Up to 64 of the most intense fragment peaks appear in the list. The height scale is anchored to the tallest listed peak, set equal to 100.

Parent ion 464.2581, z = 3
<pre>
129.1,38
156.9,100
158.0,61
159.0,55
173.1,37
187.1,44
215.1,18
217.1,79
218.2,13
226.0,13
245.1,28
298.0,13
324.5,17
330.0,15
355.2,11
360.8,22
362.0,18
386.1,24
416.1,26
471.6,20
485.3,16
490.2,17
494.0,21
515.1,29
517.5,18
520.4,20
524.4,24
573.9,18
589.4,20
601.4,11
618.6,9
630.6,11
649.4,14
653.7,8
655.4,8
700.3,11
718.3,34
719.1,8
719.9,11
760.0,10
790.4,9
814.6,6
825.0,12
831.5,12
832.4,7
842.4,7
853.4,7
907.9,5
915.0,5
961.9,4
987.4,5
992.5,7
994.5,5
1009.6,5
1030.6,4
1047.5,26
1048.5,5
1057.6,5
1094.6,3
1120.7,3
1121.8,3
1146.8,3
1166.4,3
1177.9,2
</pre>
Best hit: MLVSEIEVKQSK, probability 99%
Molecular formula: C60H107N15O20S
Precursor error: -0.9 ppm
Bonds covered: 7 of 11
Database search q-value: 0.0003
Protein match: Dystonin (Dst, Q91ZU6)
Organism: Mus musculus
Precursor neutral mass: 1389.752 Da
Stretches of unproven order: S4-E5, K9-K12
Labelled peaks: {"a2": 217.1, "y1-H2O": 129.1, "y6": 718.3, "b9^2 or y9-H2O^2": 515.1, "b2": 245.1, "y9": 1047.5, "y7^2": 416.1, "y9^2": 524.4, "y5": 589.4, "y10^2": 573.9, "y4": 490.2, "y7": 831.5, "y11^2": 630.6, "y6-H2O": 700.3, "y7 M+1": 832.4, "y9 M+1": 1048.5}

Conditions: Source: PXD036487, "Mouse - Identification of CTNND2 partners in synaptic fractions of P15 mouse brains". Sample from Mus musculus. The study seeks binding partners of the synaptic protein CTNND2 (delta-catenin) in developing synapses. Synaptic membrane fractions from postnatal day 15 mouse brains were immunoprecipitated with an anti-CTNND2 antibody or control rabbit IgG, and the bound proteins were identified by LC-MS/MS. Experimental condition: strain: Swiss; material: brain synaptic membrane fraction; time: postnatal day 15. Proteins were proteolysed with trypsin. Instrument: Orbitrap Fusion; fragmentation: HCD. Expect fragment mass errors of up to 0.5 m/z.